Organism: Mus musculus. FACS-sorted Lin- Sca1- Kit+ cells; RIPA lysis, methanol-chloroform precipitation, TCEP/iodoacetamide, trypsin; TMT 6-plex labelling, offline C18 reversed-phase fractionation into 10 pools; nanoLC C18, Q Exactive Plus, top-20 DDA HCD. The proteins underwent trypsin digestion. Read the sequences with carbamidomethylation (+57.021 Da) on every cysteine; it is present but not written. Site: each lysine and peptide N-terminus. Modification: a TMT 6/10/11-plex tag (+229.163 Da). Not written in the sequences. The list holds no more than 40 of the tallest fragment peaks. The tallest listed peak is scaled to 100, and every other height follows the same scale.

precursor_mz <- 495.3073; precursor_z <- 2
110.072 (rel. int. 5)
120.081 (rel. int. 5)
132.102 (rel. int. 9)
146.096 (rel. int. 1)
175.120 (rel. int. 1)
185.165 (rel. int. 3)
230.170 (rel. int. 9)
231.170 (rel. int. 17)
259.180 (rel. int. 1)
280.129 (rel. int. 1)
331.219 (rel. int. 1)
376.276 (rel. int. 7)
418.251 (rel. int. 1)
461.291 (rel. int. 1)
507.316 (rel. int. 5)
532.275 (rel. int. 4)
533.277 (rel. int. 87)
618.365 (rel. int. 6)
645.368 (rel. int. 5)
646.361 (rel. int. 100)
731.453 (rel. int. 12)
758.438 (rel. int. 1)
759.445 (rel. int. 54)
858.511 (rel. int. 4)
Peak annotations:
- 132.102: y(1) +L
- 231.170: y(2) +V
- 331.219: b(1) +T
- 418.251: b(2) +S
- 533.277: b(3) +D
- 646.361: b(4) +L
- 759.445: b(5) +I
- 858.511: b(6) +V
- 618.365: a(4)
- 731.453: a(5)
- 230.170: whole tag
Peptide: TSDLIVL (50%) or TSDLLVL (50%)
I/L variants: identical fragment masses.
Measured neutral mass: 988.600 Da